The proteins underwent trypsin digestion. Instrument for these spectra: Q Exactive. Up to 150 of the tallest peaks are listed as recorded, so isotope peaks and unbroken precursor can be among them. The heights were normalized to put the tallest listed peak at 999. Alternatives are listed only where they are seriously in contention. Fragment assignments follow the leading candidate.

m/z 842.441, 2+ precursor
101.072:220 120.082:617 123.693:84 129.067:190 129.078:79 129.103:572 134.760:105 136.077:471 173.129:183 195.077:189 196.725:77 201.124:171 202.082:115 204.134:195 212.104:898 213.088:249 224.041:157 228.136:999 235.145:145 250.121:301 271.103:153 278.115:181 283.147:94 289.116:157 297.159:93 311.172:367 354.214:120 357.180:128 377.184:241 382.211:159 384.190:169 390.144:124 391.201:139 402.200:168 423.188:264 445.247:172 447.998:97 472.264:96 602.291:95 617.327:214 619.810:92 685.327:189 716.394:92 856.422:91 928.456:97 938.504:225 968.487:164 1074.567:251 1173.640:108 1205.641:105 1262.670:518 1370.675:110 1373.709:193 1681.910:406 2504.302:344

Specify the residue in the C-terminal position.
Lysine, written K.

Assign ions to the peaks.
* 129.10 = y1-H2O
* 195.08 = b2-NH3
* 204.13 = y2
* 212.10 = b2
* 311.17 = b3
* 354.21 = a4
* 357.18 = int. NIE
* 382.21 = b4
* 472.26 = y9^2
* 617.33 = y6
* 716.39 = y7
* 968.49 = b9
* 1074.57 = y10
* 1173.64 = y11
* 1373.71 = y13

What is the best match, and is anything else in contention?
PNVAEVMNIVGNIEGK
Chance of being right: 0.99